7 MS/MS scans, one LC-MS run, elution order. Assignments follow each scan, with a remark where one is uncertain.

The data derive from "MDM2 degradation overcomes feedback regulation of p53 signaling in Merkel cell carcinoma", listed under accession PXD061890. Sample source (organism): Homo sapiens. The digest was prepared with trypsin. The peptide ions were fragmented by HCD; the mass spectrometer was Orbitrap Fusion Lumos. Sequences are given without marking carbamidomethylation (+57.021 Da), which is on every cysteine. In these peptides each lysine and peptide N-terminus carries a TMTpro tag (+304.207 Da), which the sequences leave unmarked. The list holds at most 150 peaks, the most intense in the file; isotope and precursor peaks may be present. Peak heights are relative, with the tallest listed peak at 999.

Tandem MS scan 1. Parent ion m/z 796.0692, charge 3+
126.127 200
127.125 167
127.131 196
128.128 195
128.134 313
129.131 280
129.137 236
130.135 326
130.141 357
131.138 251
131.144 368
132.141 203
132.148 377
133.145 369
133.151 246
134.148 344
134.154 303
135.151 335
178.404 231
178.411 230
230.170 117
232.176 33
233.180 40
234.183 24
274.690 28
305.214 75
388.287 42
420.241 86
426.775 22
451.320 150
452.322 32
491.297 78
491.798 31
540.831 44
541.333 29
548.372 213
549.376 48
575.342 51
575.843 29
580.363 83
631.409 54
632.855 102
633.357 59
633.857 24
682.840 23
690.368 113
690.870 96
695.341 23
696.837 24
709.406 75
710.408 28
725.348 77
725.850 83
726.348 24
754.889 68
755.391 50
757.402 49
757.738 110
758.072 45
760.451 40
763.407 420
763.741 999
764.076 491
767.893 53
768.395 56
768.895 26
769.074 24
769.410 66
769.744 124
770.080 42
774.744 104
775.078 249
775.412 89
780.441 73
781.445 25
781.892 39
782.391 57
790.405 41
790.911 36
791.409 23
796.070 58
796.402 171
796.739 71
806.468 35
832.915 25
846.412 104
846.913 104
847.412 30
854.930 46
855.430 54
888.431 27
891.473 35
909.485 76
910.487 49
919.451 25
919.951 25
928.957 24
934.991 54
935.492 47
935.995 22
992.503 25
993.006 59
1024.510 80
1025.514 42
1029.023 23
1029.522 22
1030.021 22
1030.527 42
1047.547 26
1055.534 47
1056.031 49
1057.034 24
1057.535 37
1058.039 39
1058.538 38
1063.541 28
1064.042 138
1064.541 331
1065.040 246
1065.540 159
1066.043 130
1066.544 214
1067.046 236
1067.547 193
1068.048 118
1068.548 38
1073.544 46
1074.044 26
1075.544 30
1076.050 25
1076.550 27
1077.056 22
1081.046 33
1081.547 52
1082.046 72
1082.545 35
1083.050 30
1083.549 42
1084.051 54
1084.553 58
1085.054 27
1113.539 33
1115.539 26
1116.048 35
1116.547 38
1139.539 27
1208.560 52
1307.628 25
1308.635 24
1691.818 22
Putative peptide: RPVTCEQGCGLEM[Oxidation]PK (fairly confident, 85%)
Chemical formula: C87[13C]14H170N24[15N]4O31S3
Precursor neutral mass: 2385.186 Da
Order taken from the database: R1-C9
Fragment ions:
m/z 451.320: y1
m/z 548.372: y2
m/z 274.690: y2 2+
m/z 696.837: b9 2+
m/z 725.348: b10 2+
m/z 781.892: b11 2+
m/z 1691.818: b12
m/z 846.412: b12 2+
m/z 631.409: y3-CH4SO
m/z 760.451: y4-CH4SO
m/z 725.850: y10-H2O 2+
m/z 1030.527: b6-NH3
m/z 774.744: prec-CH4SO 3+
m/z 790.405: prec-NH3 3+
m/z 305.214: whole tag
m/z 126.127: tag reporter
m/z 127.125: tag reporter
m/z 127.131: tag reporter
m/z 128.128: tag reporter
m/z 128.134: tag reporter
m/z 129.131: tag reporter
m/z 129.137: tag reporter
m/z 130.135: tag reporter
m/z 130.141: tag reporter
m/z 131.138: tag reporter
m/z 131.144: tag reporter
m/z 132.141: tag reporter
m/z 132.148: tag reporter
m/z 133.145: tag reporter
m/z 133.151: tag reporter
m/z 134.148: tag reporter
m/z 134.154: tag reporter
m/z 135.151: tag reporter
m/z 452.322: y1 13C
m/z 549.376: y2 13C
m/z 726.348: y10-H2O 2+ 13C
m/z 775.078: prec-CH4SO 3+ 13C
m/z 775.412: prec-CH4SO 3+ 13C2
m/z 782.391: b11 2+ 13C
m/z 846.913: b12 2+ 13C
m/z 847.412: b12 2+ 13C2

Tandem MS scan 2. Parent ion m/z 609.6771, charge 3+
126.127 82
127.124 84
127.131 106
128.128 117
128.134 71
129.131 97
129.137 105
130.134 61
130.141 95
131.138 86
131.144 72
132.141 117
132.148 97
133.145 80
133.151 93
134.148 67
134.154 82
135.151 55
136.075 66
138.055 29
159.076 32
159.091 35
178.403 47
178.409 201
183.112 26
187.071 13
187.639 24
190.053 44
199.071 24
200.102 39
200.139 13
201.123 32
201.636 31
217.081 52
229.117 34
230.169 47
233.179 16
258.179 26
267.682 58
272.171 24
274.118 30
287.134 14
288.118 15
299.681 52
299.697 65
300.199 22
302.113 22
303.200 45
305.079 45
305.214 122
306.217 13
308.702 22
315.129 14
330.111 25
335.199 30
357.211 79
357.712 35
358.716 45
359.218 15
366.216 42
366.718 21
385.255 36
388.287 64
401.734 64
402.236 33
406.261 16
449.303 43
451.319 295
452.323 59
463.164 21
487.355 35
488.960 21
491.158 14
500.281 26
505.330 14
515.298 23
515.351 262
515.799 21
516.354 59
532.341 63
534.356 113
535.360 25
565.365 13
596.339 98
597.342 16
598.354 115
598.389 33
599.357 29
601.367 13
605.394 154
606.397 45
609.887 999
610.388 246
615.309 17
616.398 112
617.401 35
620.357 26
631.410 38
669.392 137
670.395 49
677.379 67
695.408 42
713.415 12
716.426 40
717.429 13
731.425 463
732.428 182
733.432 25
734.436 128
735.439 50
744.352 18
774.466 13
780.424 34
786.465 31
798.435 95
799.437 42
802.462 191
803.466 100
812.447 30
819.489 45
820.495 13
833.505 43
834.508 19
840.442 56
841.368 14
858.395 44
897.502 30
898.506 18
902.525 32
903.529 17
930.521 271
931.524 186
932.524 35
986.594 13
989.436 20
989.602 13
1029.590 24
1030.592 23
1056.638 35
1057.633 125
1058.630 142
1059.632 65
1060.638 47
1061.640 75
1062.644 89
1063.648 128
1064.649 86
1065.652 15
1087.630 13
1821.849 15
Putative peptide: PLTDAQVEAM[Oxidation]K (confident, 99%)
Chemical formula: C67[13C]14H137N15[15N]4O25S
Precursor neutral mass: 1826.009 Da
Order taken from the database: P1-L2
Fragment ions:
m/z 451.319: y1
m/z 598.354: y2
m/z 299.681: y2 2+
m/z 669.392: y3
m/z 335.199: y3 2+
m/z 798.435: y4
m/z 897.502: y5
m/z 515.351: b2
m/z 616.398: b3
m/z 731.425: b4
m/z 802.462: b5
m/z 930.521: b6
m/z 1029.590: b7
m/z 534.356: y2-CH4SO
m/z 267.682: y2-CH4SO 2+
m/z 605.394: y3-CH4SO
m/z 303.200: y3-CH4SO 2+
m/z 734.436: y4-CH4SO
m/z 780.424: y4-H2O
m/z 833.505: y5-CH4SO
m/z 598.389: b3-H2O
m/z 713.415: b4-H2O
m/z 487.355: a2
m/z 774.466: a5
m/z 902.525: a6
m/z 288.118: int. TDA
m/z 315.129: int. DAQ
m/z 305.214: whole tag
m/z 126.127: tag reporter
m/z 127.124: tag reporter
m/z 127.131: tag reporter
m/z 128.128: tag reporter
m/z 128.134: tag reporter
m/z 129.131: tag reporter
m/z 129.137: tag reporter
m/z 130.134: tag reporter
m/z 130.141: tag reporter
m/z 131.138: tag reporter
m/z 131.144: tag reporter
m/z 132.141: tag reporter
m/z 132.148: tag reporter
m/z 133.145: tag reporter
m/z 133.151: tag reporter
m/z 134.148: tag reporter
m/z 134.154: tag reporter
m/z 135.151: tag reporter
m/z 306.217: whole tag 13C
m/z 452.323: y1 13C
m/z 516.354: b2 13C
m/z 535.360: y2-CH4SO 13C
m/z 599.357: y2 13C
m/z 606.397: y3-CH4SO 13C
m/z 617.401: b3 13C
m/z 670.395: y3 13C
m/z 732.428: b4 13C
m/z 733.432: b4 13C2
m/z 735.439: y4-CH4SO 13C
m/z 799.437: y4 13C
m/z 803.466: b5 13C
m/z 834.508: y5-CH4SO 13C
m/z 898.506: y5 13C
m/z 903.529: a6 13C
m/z 931.524: b6 13C
m/z 932.524: b6 13C2
m/z 1030.592: b7 13C

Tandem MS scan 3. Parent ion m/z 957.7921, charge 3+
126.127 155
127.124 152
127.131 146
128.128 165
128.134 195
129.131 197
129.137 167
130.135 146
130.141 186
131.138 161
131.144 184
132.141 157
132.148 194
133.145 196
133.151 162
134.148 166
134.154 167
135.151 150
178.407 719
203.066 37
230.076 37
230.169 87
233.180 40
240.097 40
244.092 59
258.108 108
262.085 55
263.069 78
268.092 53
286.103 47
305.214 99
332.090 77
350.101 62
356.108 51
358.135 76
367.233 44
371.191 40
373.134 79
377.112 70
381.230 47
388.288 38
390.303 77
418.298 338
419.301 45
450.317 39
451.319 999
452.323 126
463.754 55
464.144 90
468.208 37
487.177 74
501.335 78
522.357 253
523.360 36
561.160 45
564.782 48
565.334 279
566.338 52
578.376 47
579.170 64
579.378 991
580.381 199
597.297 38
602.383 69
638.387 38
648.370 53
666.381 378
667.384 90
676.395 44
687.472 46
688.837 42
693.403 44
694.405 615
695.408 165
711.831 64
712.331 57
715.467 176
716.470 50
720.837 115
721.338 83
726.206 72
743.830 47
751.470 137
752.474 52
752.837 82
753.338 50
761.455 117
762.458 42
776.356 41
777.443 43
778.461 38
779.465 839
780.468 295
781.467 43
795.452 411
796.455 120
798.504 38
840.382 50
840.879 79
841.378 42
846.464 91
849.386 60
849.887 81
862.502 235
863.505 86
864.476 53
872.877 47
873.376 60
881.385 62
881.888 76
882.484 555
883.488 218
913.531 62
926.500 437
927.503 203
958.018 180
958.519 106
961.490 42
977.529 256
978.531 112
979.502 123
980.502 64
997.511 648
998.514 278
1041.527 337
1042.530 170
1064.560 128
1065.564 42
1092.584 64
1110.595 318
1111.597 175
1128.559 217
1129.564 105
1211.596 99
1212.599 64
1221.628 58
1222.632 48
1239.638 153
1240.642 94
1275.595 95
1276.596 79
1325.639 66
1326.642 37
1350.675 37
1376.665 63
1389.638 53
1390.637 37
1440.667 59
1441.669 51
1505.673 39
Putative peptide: LM[Dioxidation]TIMDSM[Oxidation]NDQELDSTDGAK (tentative, 50%); or LMTIM[Dioxidation]DSM[Oxidation]NDQELDSTDGAK (tentative, 40%)
Precursor neutral mass: 2870.354 Da
Fragment ions, taking the likeliest candidate:
m/z 451.319: y1
m/z 522.357: y2
m/z 579.378: y3
m/z 694.405: y4
m/z 882.484: y6
m/z 997.511: y7
m/z 1110.595: y8
m/z 1239.638: y9
m/z 418.298: b1
m/z 795.452: b4
m/z 926.500: b5
m/z 1041.527: b6
m/z 1128.559: b7
m/z 1275.595: b8
m/z 1389.638: b9
m/z 676.395: y4-H2O
m/z 864.476: y6-H2O
m/z 979.502: y7-H2O
m/z 1092.584: y8-H2O
m/z 1221.628: y9-H2O
m/z 1350.675: y10-NH3
m/z 777.443: b4-H2O
m/z 1211.596: b8-CH4SO
m/z 1325.639: b9-CH4SO
m/z 1440.667: b10-CH4SO
m/z 390.303: a1
m/z 203.066: int. DS
m/z 230.076: int. ND
m/z 240.097: int. QE-H2O
m/z 244.092: int. DQ
m/z 258.108: int. QE
m/z 262.085: int. M[Oxidation]N
m/z 332.090: int. DSM[Oxidation]-H2O
m/z 350.101: int. DSM[Oxidation]
m/z 358.135: int. NDQ
m/z 371.191: int. QEL
m/z 373.134: int. DQE
m/z 377.112: int. M[Oxidation]ND
m/z 464.144: int. DSM[Oxidation]N
m/z 487.177: int. NDQE
m/z 305.214: whole tag
m/z 126.127: tag reporter
m/z 127.124: tag reporter
m/z 127.131: tag reporter
m/z 128.128: tag reporter
m/z 128.134: tag reporter
m/z 129.131: tag reporter
m/z 129.137: tag reporter
m/z 130.135: tag reporter
m/z 130.141: tag reporter
m/z 131.138: tag reporter
m/z 131.144: tag reporter
m/z 132.141: tag reporter
m/z 132.148: tag reporter
m/z 133.145: tag reporter
m/z 133.151: tag reporter
m/z 134.148: tag reporter
m/z 134.154: tag reporter
m/z 135.151: tag reporter
m/z 419.301: b1 13C
m/z 452.323: y1 13C
m/z 523.360: y2 13C
m/z 580.381: y3 13C
m/z 695.408: y4 13C
m/z 796.455: b4 13C
m/z 883.488: y6 13C
m/z 927.503: b5 13C
m/z 980.502: y7-H2O 13C
m/z 998.514: y7 13C
m/z 1042.530: b6 13C
m/z 1111.597: y8 13C
m/z 1129.564: b7 13C
m/z 1212.599: b8-CH4SO 13C
m/z 1222.632: y9-H2O 13C
m/z 1240.642: y9 13C
m/z 1276.596: b8 13C
m/z 1326.642: b9-CH4SO 13C
m/z 1390.637: b9 13C
m/z 1441.669: b10-CH4SO 13C

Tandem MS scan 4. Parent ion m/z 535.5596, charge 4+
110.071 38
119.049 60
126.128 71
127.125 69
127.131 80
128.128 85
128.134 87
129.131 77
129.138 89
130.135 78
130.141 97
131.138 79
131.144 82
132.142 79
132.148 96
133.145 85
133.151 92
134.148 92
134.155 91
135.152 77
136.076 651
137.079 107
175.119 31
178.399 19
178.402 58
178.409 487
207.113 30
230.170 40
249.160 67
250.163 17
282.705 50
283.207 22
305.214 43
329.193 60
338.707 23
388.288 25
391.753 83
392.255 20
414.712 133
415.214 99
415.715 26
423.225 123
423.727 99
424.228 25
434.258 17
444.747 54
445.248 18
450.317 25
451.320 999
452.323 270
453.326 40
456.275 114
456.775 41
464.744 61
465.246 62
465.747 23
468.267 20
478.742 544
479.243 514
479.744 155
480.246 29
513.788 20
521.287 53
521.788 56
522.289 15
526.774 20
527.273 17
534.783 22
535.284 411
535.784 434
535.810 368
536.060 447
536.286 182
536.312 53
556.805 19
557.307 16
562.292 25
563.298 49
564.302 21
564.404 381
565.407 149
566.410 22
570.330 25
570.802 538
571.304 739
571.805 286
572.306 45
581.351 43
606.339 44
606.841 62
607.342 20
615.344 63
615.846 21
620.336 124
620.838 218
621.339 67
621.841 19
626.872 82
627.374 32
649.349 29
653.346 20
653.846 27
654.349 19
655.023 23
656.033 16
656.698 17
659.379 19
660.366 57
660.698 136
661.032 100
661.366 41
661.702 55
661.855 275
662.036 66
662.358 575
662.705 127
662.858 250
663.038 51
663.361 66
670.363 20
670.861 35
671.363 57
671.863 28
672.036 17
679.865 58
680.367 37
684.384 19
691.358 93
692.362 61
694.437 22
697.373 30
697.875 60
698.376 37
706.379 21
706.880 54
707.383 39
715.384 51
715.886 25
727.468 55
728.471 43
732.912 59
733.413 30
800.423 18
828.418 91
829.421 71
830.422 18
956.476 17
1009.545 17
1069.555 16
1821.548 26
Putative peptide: EEQHQLAVTAYLK at M+1 (confident, 99%)
Chemical formula: C84[13C]14H158N20[15N]4O28
Precursor neutral mass: 2138.209 Da (M+1 peak)
Order taken from the database: none
Fragment ions:
m/z 451.320: y1
m/z 564.404: y2
m/z 282.705: y2 2+
m/z 727.468: y3
m/z 434.258: b1
m/z 563.298: b2
m/z 691.358: b3
m/z 828.418: b4
m/z 414.712: b4 2+
m/z 956.476: b5
m/z 478.742: b5 2+
m/z 1069.555: b6
m/z 570.802: b7 2+
m/z 620.336: b8 2+
m/z 670.861: b9 2+
m/z 706.379: b10 2+
m/z 526.774: b6-NH3 2+
m/z 562.292: b7-NH3 2+
m/z 661.855: b9-H2O 2+
m/z 697.373: b10-H2O 2+
m/z 800.423: a4
m/z 110.071: immonium H
m/z 136.076: immonium Y
m/z 305.214: whole tag
m/z 126.128: tag reporter
m/z 127.125: tag reporter
m/z 127.131: tag reporter
m/z 128.128: tag reporter
m/z 128.134: tag reporter
m/z 129.131: tag reporter
m/z 129.138: tag reporter
m/z 130.135: tag reporter
m/z 130.141: tag reporter
m/z 131.138: tag reporter
m/z 131.144: tag reporter
m/z 132.142: tag reporter
m/z 132.148: tag reporter
m/z 133.145: tag reporter
m/z 133.151: tag reporter
m/z 134.148: tag reporter
m/z 134.155: tag reporter
m/z 135.152: tag reporter
m/z 137.079: immonium Y 13C
m/z 283.207: y2 2+ 13C
m/z 415.214: b4 2+ 13C
m/z 415.715: b4 2+ 13C2
m/z 452.323: y1 13C
m/z 453.326: y1 13C2
m/z 479.243: b5 2+ 13C
m/z 479.744: b5 2+ 13C2
m/z 480.246: b5 2+ 13C3
m/z 527.273: b6-NH3 2+ 13C
m/z 564.302: b2 13C
m/z 565.407: y2 13C
m/z 566.410: y2 13C2
m/z 571.304: b7 2+ 13C
m/z 571.805: b7 2+ 13C2
m/z 572.306: b7 2+ 13C3
m/z 620.838: b8 2+ 13C
m/z 621.339: b8 2+ 13C2
m/z 621.841: b8 2+ 13C3
m/z 662.358: b9-H2O 2+ 13C
m/z 662.858: b9-H2O 2+ 13C2
m/z 663.361: b9-H2O 2+ 13C3
m/z 671.363: b9 2+ 13C
m/z 671.863: b9 2+ 13C2
m/z 692.362: b3 13C
m/z 697.875: b10-H2O 2+ 13C
m/z 698.376: b10-H2O 2+ 13C2
m/z 706.880: b10 2+ 13C
m/z 707.383: b10 2+ 13C2
m/z 728.471: y3 13C
m/z 829.421: b4 13C
m/z 830.422: b4 13C2

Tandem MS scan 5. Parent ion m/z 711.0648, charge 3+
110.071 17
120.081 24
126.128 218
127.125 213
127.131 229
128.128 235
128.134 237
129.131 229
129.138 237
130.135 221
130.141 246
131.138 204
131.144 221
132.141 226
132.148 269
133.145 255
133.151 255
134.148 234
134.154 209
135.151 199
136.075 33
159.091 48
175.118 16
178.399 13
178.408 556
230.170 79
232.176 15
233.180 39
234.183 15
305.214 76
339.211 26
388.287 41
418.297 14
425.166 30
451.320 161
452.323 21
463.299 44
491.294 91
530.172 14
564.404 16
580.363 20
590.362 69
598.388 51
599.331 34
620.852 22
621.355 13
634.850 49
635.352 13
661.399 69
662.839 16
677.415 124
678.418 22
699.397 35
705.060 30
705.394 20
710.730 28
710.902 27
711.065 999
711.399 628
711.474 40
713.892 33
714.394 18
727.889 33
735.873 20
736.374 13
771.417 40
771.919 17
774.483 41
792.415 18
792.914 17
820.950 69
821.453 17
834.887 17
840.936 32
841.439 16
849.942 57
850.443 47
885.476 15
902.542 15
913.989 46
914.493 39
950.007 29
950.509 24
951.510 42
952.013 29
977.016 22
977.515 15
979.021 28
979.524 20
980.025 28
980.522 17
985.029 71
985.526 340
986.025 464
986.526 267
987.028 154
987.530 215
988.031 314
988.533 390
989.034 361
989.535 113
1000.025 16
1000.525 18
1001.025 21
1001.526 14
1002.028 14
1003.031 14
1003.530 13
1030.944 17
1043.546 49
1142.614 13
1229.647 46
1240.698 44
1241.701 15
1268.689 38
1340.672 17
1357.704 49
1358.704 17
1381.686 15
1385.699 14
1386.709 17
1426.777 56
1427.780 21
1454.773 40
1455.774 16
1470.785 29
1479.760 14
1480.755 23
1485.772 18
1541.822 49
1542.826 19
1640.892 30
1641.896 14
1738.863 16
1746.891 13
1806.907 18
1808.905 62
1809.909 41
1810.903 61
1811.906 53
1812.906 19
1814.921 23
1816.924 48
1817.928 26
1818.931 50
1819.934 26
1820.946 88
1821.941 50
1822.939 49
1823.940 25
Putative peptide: no confident match
Precursor neutral mass: 2130.173 Da

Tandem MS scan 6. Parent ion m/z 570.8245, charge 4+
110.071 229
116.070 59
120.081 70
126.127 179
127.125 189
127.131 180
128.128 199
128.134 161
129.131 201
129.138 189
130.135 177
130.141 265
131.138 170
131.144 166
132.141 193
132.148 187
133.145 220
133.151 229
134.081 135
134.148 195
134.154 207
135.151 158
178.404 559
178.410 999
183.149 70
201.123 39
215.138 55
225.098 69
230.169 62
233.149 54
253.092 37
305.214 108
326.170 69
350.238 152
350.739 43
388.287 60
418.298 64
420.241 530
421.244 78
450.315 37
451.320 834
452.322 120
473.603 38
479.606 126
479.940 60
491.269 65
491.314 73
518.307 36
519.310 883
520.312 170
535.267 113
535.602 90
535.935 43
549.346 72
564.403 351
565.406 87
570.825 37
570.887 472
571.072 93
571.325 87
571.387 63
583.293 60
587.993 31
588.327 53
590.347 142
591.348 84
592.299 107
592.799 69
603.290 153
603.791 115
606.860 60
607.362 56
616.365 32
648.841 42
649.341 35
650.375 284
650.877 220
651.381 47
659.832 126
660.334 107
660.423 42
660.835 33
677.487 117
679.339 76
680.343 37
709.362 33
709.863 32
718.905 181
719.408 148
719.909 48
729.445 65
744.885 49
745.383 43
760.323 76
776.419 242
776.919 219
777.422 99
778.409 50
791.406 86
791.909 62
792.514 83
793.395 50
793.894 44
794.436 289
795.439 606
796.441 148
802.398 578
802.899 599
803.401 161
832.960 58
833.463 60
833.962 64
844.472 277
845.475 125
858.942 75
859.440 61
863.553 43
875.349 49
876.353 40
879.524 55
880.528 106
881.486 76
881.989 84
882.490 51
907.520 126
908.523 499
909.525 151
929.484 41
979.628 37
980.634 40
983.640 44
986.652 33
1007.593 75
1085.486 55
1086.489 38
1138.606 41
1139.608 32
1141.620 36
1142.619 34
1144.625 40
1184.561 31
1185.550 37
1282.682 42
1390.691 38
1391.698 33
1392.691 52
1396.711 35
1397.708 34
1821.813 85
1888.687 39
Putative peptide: DVPIDHSDLVADLLK plus a sodium ion in place of a proton (+21.982 Da), site not determined (fairly confident, 90%)
Precursor neutral mass: 2279.269 Da
Fragment ions:
m/z 451.320: y1
m/z 564.403: y2
m/z 677.487: y3
m/z 792.514: y4
m/z 863.553: y5
m/z 606.860: y8 2+
m/z 650.375: y9 2+
m/z 718.905: y10 2+
m/z 479.606: y10 3+
m/z 776.419: y11 2+
m/z 832.960: y12 2+
m/z 881.486: y13 2+
m/z 587.993: y13 3+
m/z 420.241: b1
m/z 519.310: b2
m/z 616.365: b3
m/z 729.445: b4
m/z 844.472: b5
m/z 491.269: b6 2+
m/z 603.290: b8 2+
m/z 659.832: b9 2+
m/z 709.362: b10 2+
m/z 744.885: b11 2+
m/z 802.398: b12 2+
m/z 858.942: b13 2+
m/z 793.395: b12-H2O 2+
m/z 491.314: a2
m/z 570.825: prec 4+
m/z 225.098: int. HS
m/z 253.092: int. DH
m/z 326.170: int. PID
m/z 110.071: immonium H
m/z 305.214: whole tag
m/z 126.127: tag reporter
m/z 127.125: tag reporter
m/z 127.131: tag reporter
m/z 128.128: tag reporter
m/z 128.134: tag reporter
m/z 129.131: tag reporter
m/z 129.138: tag reporter
m/z 130.135: tag reporter
m/z 130.141: tag reporter
m/z 131.138: tag reporter
m/z 131.144: tag reporter
m/z 132.141: tag reporter
m/z 132.148: tag reporter
m/z 133.145: tag reporter
m/z 133.151: tag reporter
m/z 134.148: tag reporter
m/z 134.154: tag reporter
m/z 135.151: tag reporter
m/z 421.244: b1 13C
m/z 452.322: y1 13C
m/z 479.940: y10 3+ 13C
m/z 520.312: b2 13C
m/z 565.406: y2 13C
m/z 571.072: prec 4+ 13C
m/z 571.325: prec 4+ 13C2
m/z 588.327: y13 3+ 13C
m/z 603.791: b8 2+ 13C
m/z 607.362: y8 2+ 13C
m/z 650.877: y9 2+ 13C
m/z 651.381: y9 2+ 13C2
m/z 660.334: b9 2+ 13C
m/z 660.835: b9 2+ 13C2
m/z 709.863: b10 2+ 13C
m/z 719.408: y10 2+ 13C
m/z 719.909: y10 2+ 13C2
m/z 745.383: b11 2+ 13C
m/z 776.919: y11 2+ 13C
m/z 777.422: y11 2+ 13C2
m/z 793.894: b12-H2O 2+ 13C
m/z 802.899: b12 2+ 13C
m/z 803.401: b12 2+ 13C2
m/z 833.463: y12 2+ 13C
m/z 833.962: y12 2+ 13C2
m/z 845.475: b5 13C
m/z 859.440: b13 2+ 13C
m/z 881.989: y13 2+ 13C
m/z 882.490: y13 2+ 13C2

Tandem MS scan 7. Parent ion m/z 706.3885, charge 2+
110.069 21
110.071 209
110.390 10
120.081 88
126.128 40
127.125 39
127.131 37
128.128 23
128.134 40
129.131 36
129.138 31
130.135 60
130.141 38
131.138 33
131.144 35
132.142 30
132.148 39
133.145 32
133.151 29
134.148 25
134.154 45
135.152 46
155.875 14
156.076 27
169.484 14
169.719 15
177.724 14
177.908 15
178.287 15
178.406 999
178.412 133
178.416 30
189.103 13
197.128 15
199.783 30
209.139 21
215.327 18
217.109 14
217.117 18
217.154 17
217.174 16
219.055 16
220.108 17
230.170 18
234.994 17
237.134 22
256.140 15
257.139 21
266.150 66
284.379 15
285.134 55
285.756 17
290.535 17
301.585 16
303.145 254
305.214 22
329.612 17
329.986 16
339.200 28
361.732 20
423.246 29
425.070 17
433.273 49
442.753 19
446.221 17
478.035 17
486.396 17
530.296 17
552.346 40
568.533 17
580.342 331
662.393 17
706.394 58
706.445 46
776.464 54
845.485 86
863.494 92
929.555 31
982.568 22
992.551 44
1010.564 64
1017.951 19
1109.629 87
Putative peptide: GAFPVSFVHF (confident, 99%)
Chemical formula: C64[13C]7H99N13[15N]2O15
Precursor neutral mass: 1410.762 Da
Order taken from the database: G1-A2, P4-V5, H9-F10
Fragment ions:
m/z 303.145: y2
m/z 433.273: b2
m/z 580.342: b3
m/z 776.464: b5
m/z 863.494: b6
m/z 1010.564: b7
m/z 1109.629: b8
m/z 285.134: y2-H2O
m/z 845.485: b6-H2O
m/z 992.551: b7-H2O
m/z 552.346: a3
m/z 982.568: a7
m/z 530.296: int. PVSFV
m/z 110.071: immonium H
m/z 120.081: immonium F
m/z 305.214: whole tag
m/z 126.128: tag reporter
m/z 127.125: tag reporter
m/z 127.131: tag reporter
m/z 128.128: tag reporter
m/z 128.134: tag reporter
m/z 129.131: tag reporter
m/z 129.138: tag reporter
m/z 130.135: tag reporter
m/z 130.141: tag reporter
m/z 131.138: tag reporter
m/z 131.144: tag reporter
m/z 132.142: tag reporter
m/z 132.148: tag reporter
m/z 133.145: tag reporter
m/z 133.151: tag reporter
m/z 134.148: tag reporter
m/z 134.154: tag reporter
m/z 135.152: tag reporter